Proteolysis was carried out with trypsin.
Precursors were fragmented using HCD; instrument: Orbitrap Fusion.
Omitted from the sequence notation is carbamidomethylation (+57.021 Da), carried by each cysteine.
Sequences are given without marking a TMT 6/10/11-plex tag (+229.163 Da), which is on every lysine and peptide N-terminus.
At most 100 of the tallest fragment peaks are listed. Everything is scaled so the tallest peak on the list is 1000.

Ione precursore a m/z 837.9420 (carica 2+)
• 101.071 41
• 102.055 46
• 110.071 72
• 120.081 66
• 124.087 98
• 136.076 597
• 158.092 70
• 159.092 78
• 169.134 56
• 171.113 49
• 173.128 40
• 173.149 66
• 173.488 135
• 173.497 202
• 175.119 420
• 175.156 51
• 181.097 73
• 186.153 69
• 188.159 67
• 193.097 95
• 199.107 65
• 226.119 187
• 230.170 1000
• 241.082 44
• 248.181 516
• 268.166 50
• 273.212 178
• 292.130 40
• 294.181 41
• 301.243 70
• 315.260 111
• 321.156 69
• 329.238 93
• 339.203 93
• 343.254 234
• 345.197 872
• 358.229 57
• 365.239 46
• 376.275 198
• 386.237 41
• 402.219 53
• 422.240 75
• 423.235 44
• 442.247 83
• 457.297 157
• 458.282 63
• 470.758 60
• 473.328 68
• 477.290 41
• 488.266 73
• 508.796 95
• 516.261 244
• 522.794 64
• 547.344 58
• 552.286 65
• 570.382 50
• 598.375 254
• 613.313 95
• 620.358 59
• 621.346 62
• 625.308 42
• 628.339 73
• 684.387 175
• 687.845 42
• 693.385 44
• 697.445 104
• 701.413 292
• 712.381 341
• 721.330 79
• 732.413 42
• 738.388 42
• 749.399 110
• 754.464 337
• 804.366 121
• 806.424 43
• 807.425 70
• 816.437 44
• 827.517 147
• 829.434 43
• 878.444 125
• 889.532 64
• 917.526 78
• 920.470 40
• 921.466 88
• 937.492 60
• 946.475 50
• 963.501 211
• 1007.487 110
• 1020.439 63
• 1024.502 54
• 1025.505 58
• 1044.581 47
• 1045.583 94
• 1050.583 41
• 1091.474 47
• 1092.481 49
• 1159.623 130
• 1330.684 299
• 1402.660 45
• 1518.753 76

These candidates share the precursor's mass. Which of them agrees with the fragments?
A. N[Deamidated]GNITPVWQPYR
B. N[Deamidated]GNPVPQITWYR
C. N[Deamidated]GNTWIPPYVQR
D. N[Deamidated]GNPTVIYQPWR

Answer: B
Ion matches (b and y): 6 for A, 13 for B, 6 for C and 7 for D.

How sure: 99%
Labelled peaks: immonium Q at 101.071, immonium Y at 136.076, y1-NH3 at 158.092, immonium W at 159.092, y1 at 175.119, tag ion at 230.170, int. PVP at 294.181, y2-NH3 at 321.156, int. PQI at 339.203, b1 at 345.197, b2 at 402.219, int. PVPQ at 422.240, a3 at 488.266, b3 at 516.261, b4 at 613.313, y4 at 625.308, a5 at 684.387, b5 at 712.381, y5 at 738.388, precursor-NH3(2+) at 829.434, b7-NH3 at 920.470, b7 at 937.492, y7-NH3 at 946.475, y7 at 963.501, b8 at 1050.583, y9 at 1159.623, y11 at 1330.684